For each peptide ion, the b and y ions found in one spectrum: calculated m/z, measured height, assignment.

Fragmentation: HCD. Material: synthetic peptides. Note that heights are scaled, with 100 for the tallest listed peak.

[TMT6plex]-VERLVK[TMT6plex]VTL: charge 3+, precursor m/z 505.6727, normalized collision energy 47
    x=132.102 y=24 y1+
    x=233.150 y=41 y2+
    x=307.695 y=81 b3++
    x=329.239 y=100 b1+
    x=364.237 y=7 b4++
    x=413.771 y=19 b5++
    x=458.281 y=74 b2+
    x=529.368 y=13 y7++
    x=592.400 y=15 b6++
    x=593.890 y=6 y8++
    x=614.382 y=22 b3+
    x=689.476 y=24 y4+
    x=727.466 y=6 b4+
    x=788.544 y=19 y5+
    x=826.535 y=48 b5+
    x=901.628 y=9 y6+

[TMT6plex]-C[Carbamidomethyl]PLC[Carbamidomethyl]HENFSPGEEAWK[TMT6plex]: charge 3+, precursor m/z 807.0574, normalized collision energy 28
    x=376.276 y=36 y1+
    x=390.201 y=13 b1+
    x=449.217 y=26 b5++
    x=513.739 y=58 b6++
    x=523.279 y=54 y7++
    x=562.355 y=37 y2+
    x=566.795 y=10 y8++
    x=570.760 y=92 b7++
    x=600.338 y=10 b3+
    x=633.392 y=30 y3+
    x=644.294 y=68 b8++
    x=687.810 y=93 b9++
    x=736.337 y=6 b10++
    x=760.368 y=28 b4+
    x=762.435 y=30 y4+
    x=764.847 y=8 b11++
    x=829.369 y=12 b12++
    x=830.402 y=8 y12++
    x=891.477 y=7 y5+
    x=893.890 y=18 b13++
    x=897.427 y=12 b5+
    x=929.409 y=13 b14++
    x=948.499 y=17 y6+
    x=1015.486 y=4 y15++
    x=1026.470 y=6 b6+
    x=1045.552 y=100 y7+
    x=1132.584 y=31 y8+
    x=1140.513 y=3 b7+
    x=1279.652 y=8 y9+
    x=1287.581 y=4 b8+
    x=1374.613 y=7 b9+
    x=1393.695 y=5 y10+
    x=1522.738 y=2 y11+

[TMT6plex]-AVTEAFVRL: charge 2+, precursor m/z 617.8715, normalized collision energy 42
    x=132.102 y=2 y1+
    x=288.203 y=10 y2+
    x=301.207 y=52 b1+
    x=387.271 y=5 y3+
    x=400.276 y=30 b2+
    x=501.323 y=17 b3+
    x=534.340 y=4 y4+
    x=552.324 y=12 b8++
    x=605.377 y=27 y5+
    x=630.366 y=74 b4+
    x=701.403 y=100 b5+
    x=734.420 y=5 y6+
    x=835.467 y=13 y7+
    x=848.472 y=43 b6+
    x=934.536 y=11 y8+
    x=947.540 y=9 b7+

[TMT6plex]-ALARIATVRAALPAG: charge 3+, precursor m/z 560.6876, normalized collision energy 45
    x=147.076 y=5 y2+
    x=244.129 y=100 y3+
    x=301.207 y=41 b1+
    x=321.218 y=31 b4++
    x=357.213 y=7 y4+
    x=377.760 y=4 b5++
    x=413.279 y=12 b6++
    x=414.291 y=49 b2+
    x=428.256 y=5 y9++
    x=463.803 y=23 b7++
    x=485.328 y=27 b3+
    x=513.337 y=19 b8++
    x=591.388 y=11 b9++
    x=598.367 y=2 y12++
    x=626.906 y=16 b10++
    x=633.886 y=4 y13++
    x=641.430 y=9 b4+
    x=662.425 y=10 b11++
    x=690.428 y=5 y14++
    x=754.457 y=7 y8+
    x=825.551 y=2 b6+
    x=855.505 y=10 y9+
    x=926.542 y=19 y10+
    x=1025.667 y=2 b8+
    x=1039.626 y=15 y11+

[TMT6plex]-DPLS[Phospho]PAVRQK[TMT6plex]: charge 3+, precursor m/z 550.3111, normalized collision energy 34
    x=330.721 y=4 y3++
    x=345.197 y=35 b1+
    x=376.276 y=12 y1+
    x=380.256 y=4 y4++
    x=415.774 y=1 y5++
    x=442.250 y=2 b2+
    x=464.301 y=100 y6++
    x=504.334 y=9 y2+
    x=555.334 y=3 b3+
    x=652.868 y=3 y9++

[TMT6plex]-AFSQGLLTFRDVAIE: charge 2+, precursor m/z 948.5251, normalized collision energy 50
    x=148.060 y=7 y1+
    x=261.145 y=3 y2+
    x=301.207 y=100 b1+
    x=332.182 y=1 y3+
    x=448.276 y=44 b2+
    x=535.308 y=31 b3+
    x=663.366 y=31 b4+
    x=702.378 y=5 y6+
    x=720.388 y=80 b5+
    x=833.472 y=21 b6+
    x=849.446 y=1 y7+
    x=946.556 y=5 b7+

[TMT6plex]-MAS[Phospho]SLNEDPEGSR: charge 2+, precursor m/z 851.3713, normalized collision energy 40
    x=175.119 y=14 y1+
    x=262.151 y=2 y2+
    x=319.172 y=24 y3+
    x=361.211 y=21 b1+
    x=432.248 y=10 b2+
    x=448.215 y=1 y4+
    x=545.268 y=100 y5+
    x=660.295 y=2 y6+